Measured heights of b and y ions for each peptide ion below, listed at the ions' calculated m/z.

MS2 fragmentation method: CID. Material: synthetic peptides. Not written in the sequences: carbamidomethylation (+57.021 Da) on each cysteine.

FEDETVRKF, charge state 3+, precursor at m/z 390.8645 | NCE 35
(650.398 3) [y5]
(549.351 3) [y4]
(521.188 2) [b4]
(512.259 98) [y8^2+]
(503.254 42) [b8^2+]
(450.282 3) [y3]
(447.738 100) [y7^2+]
(439.206 11) [b7^2+]
(325.703 16) [y5^2+]
(294.181 1) [y2]
(277.118 17) [b2]
(166.086 9) [y1]

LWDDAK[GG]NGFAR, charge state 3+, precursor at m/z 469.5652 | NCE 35
(843.400 1) [b6]
(647.302 22) [y10^2+]
(601.262 6) [b5]
(581.270 2) [b9^2+]
(564.289 22) [y5]
(554.263 100) [y9^2+]
(530.225 4) [b4]
(496.749 5) [y8^2+]
(479.225 2) [b7^2+]
(450.246 20) [y4]
(439.236 14) [y7^2+]
(422.203 8) [b6^2+]
(415.198 5) [b3]
(403.717 7) [y6^2+]
(393.224 7) [y3]
(300.171 26) [b2]
(282.648 2) [y5^2+]
(246.156 5) [y2]
(175.119 2) [y1]

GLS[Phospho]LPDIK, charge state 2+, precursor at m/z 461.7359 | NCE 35
(776.359 3) [b7]
(752.359 100) [y6]
(663.275 26) [b6]
(585.361 30) [y5]
(548.248 2) [b5]
(472.277 92) [y4]
(451.195 12) [b4]
(433.225 26) [y7^2+]
(376.683 7) [y6^2+]
(375.224 15) [y3]
(338.111 22) [b3]
(260.197 99) [y2]
(236.642 4) [y4^2+]
(171.113 32) [b2]
(147.113 8) [y1]

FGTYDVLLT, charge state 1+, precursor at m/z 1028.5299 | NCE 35
(909.472 100) [b8]
(881.461 14) [y8]
(796.388 45) [b7]
(723.392 25) [y6]
(683.304 14) [b6]
(584.235 7) [b5]

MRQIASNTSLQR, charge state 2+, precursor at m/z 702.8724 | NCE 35
(1230.626 90) [b11]
(1117.596 90) [y10]
(1102.567 50) [b10]
(989.483 70) [b9]
(902.451 20) [b8]
(876.453 100) [y8]
(805.416 70) [y7]
(801.404 20) [b7]
(718.384 20) [y6]
(687.361 30) [b6]
(637.352 20) [y11^2+]
(615.817 30) [b11^2+]
(604.341 30) [y5]
(600.329 40) [b5]
(559.302 20) [y10^2+]
(551.787 10) [b10^2+]
(529.292 30) [b4]
(503.294 30) [y4]
(495.245 10) [b9^2+]
(451.729 10) [b8^2+]
(416.262 80) [y3]
(359.696 10) [y6^2+]
(303.178 10) [y2]
(288.149 40) [b2]

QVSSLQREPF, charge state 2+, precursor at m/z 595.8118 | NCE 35
(963.489 58) [y8]
(928.485 69) [b8]
(876.457 15) [y7]
(799.442 12) [b7]
(789.425 15) [y6]
(676.341 58) [y5]
(643.341 8) [b6]
(548.283 50) [y4]
(515.282 8) [b5]
(513.272 38) [b9^2+]
(482.248 15) [y8^2+]
(464.746 4) [b8^2+]
(438.732 8) [y7^2+]
(392.182 8) [y3]
(263.139 100) [y2]
(228.134 12) [b2]

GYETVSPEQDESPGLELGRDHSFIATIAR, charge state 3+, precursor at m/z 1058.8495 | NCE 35
(1477.728 2) [y27^2+]
(1413.207 6) [y26^2+]
(1362.683 11) [y25^2+]
(1322.538 3) [b12]
(1313.149 100) [y24^2+]
(1269.633 90) [y23^2+]
(1235.506 2) [b11]
(1221.106 4) [y22^2+]
(1156.585 6) [y21^2+]
(1149.019 3) [b21^2+]
(1130.595 2) [y10]
(1106.464 1) [b10]
(1092.556 8) [y20^2+]
(1035.042 18) [y19^2+]
(1022.977 3) [b19^2+]
(1015.568 8) [y9]
(991.437 1) [b9]
(970.521 15) [y18^2+]
(927.005 19) [y17^2+]
(878.509 4) [y8]
(863.378 1) [b8]
(793.426 4) [y14^2+]
(728.905 7) [y13^2+]
(672.363 3) [y12^2+]
(644.409 2) [y6]
(643.852 1) [y11^2+]
(637.283 4) [b6]
(550.251 2) [b5]
(451.182 2) [b4]

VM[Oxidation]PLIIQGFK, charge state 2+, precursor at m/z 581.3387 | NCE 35
(915.566 100) [y8]
(705.429 3) [y6]
(592.345 4) [y5]
(570.332 3) [b5]
(531.804 4) [y9^2+]
(458.287 12) [y8^2+]
(457.248 2) [b4]
(247.111 15) [b2]

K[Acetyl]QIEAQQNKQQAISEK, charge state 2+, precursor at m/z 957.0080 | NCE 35
(1766.903 2) [b15]
(1637.861 9) [b14]
(1614.845 32) [y14]
(1550.828 89) [b13]
(1501.760 52) [y13]
(1437.745 29) [b12]
(1372.718 100) [y12]
(1366.707 39) [b11]
(1301.681 40) [y11]
(1238.649 36) [b10]
(1173.622 48) [y10]
(1110.590 17) [b9]
(1045.564 61) [y9]
(982.495 16) [b8]
(931.521 35) [y8]
(883.955 12) [b15^2+]
(871.955 8) [y15^2+]
(868.452 23) [b7]
(819.434 5) [b14^2+]
(807.926 81) [y14^2+]
(803.426 33) [y7]
(775.918 10) [b13^2+]
(751.384 15) [y13^2+]
(740.394 21) [b6]
(719.376 14) [b12^2+]
(686.863 14) [y12^2+]
(683.857 9) [b11^2+]
(675.367 32) [y6]
(651.344 3) [y11^2+]
(619.828 2) [b10^2+]
(612.335 16) [b5]
(587.315 2) [y10^2+]
(555.799 1) [b9^2+]
(547.309 40) [y5]
(541.298 29) [b4]
(523.285 6) [y9^2+]
(476.271 25) [y4]
(466.264 2) [y8^2+]
(412.255 31) [b3]
(363.187 64) [y3]
(299.171 26) [b2]
(276.155 1) [y2]

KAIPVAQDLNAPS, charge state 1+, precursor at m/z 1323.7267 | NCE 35
(1218.684 9) [b12]
(1124.595 3) [y11]
(1121.631 100) [b11]
(1050.594 20) [b10]
(1011.511 11) [y10]
(936.551 11) [b9]
(823.467 13) [b8]
(708.440 5) [b7]
(580.382 3) [b6]
(509.345 2) [b5]

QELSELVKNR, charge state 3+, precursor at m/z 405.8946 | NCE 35
(516.325 5) [y4]
(479.788 67) [y8^2+]
(423.246 100) [y7^2+]
(417.257 14) [y3]
(379.730 14) [y6^2+]
(315.208 33) [y5^2+]
(258.666 5) [y4^2+]

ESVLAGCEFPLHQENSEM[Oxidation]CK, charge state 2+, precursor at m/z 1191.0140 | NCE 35
(1952.794 6) [y16]
(1927.849 10) [b17]
(1881.756 14) [y15]
(1824.735 4) [y14]
(1798.807 2) [b16]
(1711.774 8) [b15]
(1664.704 12) [y13]
(1597.732 10) [b14]
(1535.662 33) [y12]
(1468.689 14) [b13]
(1388.593 100) [y11]
(1340.630 29) [b12]
(1291.541 6) [y10]
(1203.571 4) [b11]
(1178.457 27) [y9]
(1126.493 29) [y19^2+]
(1117.961 4) [b19^2+]
(1090.487 2) [b10]
(1082.977 10) [y18^2+]
(1041.398 27) [y8]
(1033.442 29) [y17^2+]
(993.435 10) [b9]
(976.900 51) [y16^2+]
(941.382 35) [y15^2+]
(913.339 22) [y7]
(912.871 6) [y14^2+]
(846.366 10) [b8]
(832.856 4) [y13^2+]
(784.296 14) [y6]
(768.334 4) [y12^2+]
(670.253 6) [y5]
(646.274 4) [y10^2+]
(454.179 8) [y3]

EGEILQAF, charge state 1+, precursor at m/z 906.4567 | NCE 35
(741.378 100) [b7]
(720.393 1) [y6]
(670.341 40) [b6]
(591.350 4) [y5]
(542.282 14) [b5]
(478.266 10) [y4]
(429.198 5) [b4]
(365.182 12) [y3]
(316.114 2) [b3]